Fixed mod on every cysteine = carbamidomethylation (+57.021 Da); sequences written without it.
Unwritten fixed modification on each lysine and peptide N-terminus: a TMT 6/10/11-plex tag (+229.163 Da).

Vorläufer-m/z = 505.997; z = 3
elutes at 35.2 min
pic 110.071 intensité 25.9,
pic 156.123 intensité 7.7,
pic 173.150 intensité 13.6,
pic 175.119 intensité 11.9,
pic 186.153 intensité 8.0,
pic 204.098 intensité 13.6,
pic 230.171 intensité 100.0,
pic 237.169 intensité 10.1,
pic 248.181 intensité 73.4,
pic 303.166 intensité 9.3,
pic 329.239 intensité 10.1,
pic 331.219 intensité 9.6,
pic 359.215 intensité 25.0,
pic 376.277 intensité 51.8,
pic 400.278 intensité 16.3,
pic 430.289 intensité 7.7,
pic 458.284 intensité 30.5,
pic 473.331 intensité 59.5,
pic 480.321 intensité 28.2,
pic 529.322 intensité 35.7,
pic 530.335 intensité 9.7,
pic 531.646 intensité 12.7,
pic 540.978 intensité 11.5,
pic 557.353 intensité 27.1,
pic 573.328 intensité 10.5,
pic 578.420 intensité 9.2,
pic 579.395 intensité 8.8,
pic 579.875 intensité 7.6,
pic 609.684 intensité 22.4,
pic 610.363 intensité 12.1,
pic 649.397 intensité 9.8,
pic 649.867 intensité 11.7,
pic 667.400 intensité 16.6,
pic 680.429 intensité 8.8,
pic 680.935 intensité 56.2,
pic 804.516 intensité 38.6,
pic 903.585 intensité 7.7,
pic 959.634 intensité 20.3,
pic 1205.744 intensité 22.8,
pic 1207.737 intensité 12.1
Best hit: EVVPEKK [85%]
Elemental formula: C61[13C]12H125N12[15N]3O18
Share of listed intensity explained: 35%
Backbone bonds with an ion: 4 of 6
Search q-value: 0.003
Source protein: Titin (TTN, Q8WZ42)
Protein's organism: Homo sapiens
Precursor neutral mass: 1514.969 Da
Residues whose order the peaks leave open: P4-K6
Ions assigned:
tag ion	230.171
a1	331.219
b1	359.215
y1	376.277
a2	430.289
b2	458.284
y4^2	480.321
b3	557.353
y6^2	579.395
y4	959.634

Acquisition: Taxon: Homo sapiens. Sample conditions: material: lower extremity artery. Enzymatic digestion was performed using trypsin. Spectra were acquired by HCD fragmentation; the instrument was TripleTOF 5600.